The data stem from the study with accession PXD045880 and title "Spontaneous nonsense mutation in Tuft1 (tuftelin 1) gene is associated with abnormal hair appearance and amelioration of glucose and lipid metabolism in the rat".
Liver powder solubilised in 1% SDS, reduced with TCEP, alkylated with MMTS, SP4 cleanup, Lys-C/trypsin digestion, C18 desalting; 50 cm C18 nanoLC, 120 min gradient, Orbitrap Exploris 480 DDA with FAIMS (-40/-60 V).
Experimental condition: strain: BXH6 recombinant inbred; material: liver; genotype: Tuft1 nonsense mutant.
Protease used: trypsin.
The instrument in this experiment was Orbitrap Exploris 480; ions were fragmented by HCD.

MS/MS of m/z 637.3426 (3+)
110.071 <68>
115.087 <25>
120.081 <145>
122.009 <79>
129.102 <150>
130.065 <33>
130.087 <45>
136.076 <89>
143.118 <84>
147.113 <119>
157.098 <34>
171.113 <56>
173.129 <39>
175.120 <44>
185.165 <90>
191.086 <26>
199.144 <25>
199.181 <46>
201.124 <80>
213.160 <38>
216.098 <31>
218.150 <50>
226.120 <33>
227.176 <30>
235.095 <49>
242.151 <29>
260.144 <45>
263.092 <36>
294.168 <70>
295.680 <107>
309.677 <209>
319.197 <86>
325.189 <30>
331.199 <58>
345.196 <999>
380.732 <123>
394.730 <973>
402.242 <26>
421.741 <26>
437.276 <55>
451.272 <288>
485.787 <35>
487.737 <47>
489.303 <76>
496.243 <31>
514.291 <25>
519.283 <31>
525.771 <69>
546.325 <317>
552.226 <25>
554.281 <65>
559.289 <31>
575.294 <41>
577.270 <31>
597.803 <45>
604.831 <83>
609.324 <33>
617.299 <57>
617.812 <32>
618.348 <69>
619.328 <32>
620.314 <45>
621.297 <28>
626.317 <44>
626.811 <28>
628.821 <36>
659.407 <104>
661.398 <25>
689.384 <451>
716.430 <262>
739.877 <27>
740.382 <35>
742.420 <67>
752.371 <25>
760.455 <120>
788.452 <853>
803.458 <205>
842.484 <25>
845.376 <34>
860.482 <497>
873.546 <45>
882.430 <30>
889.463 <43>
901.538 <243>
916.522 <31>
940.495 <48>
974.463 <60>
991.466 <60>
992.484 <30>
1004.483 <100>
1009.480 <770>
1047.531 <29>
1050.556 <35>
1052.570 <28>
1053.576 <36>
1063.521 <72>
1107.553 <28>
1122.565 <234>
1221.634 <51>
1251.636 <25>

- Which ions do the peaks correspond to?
  * 147.113 = y(1)
* 218.150 = y(2)
* 319.197 = y(3)
* 489.303 = y(5)
* 546.325 = y(6)
* 659.407 = y(7)
* 716.430 = y(8)
* 803.458 = y(9)
* 860.482 = y(10)
* 1009.480 = y(11)
* 1122.565 = y(12)
* 1221.634 = y(13)
* 294.168 = b(2)
* 519.283 = b(4)
* 260.144 = b(4)²⁺
* 618.348 = b(5)
* 309.677 = b(5)²⁺
* 689.384 = b(6)
* 345.196 = b(6)²⁺
* 788.452 = b(7)
* 394.730 = b(7)²⁺
* 901.538 = b(8)
* 451.272 = b(8)²⁺
* 525.771 = b(9)²⁺
* 1107.553 = b(10)
* 554.281 = b(10)²⁺
* 597.803 = b(11)²⁺
* 739.877 = b(15)²⁺
* 129.102 = y(1)-H2O
* 130.087 = y(1)-NH3
* 201.124 = y(2)-NH3
* 421.741 = y(10)-H2O²⁺
* 991.466 = y(11)-H2O
* 496.243 = y(11)-H2O²⁺
* 617.299 = b(12)-H2O²⁺
* 760.455 = a(7)
* 873.546 = a(8)
* 143.118 = internal VA-CO
* 171.113 = internal VA
* 185.165 = internal VI-CO
* 213.160 = internal VI
* 226.120 = internal PQ
* 325.189 = internal PQV
* 110.071 = imm. H
* 740.382 = b(15)²⁺ M+1

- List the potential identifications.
  HRPQVAVIC(mmts)GSGLGGLTAK - 99%

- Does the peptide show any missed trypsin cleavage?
  It has none.